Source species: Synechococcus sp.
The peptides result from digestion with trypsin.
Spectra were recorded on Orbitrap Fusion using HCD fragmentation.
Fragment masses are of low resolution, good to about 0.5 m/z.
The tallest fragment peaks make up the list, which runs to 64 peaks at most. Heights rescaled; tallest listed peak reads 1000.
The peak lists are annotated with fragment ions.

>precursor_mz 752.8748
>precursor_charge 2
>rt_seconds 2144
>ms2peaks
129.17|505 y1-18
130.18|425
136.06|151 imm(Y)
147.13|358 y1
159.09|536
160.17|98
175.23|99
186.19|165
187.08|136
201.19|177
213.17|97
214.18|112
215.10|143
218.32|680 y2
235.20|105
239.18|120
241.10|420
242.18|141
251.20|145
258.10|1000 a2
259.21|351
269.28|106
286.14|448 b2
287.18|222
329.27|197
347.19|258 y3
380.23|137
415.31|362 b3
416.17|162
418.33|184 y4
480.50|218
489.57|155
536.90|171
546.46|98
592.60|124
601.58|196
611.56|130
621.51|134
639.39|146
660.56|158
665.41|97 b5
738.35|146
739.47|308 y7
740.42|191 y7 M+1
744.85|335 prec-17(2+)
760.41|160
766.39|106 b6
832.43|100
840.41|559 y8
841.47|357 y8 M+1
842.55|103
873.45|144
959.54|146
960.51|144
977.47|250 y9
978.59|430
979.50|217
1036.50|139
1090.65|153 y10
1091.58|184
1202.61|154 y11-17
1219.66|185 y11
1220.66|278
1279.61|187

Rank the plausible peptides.
1) WVELHTGTYAEAK	99%

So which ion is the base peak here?
For m/z 258.10, the assignment is a2: the first 2 residues (WV), charge 1+, minus CO.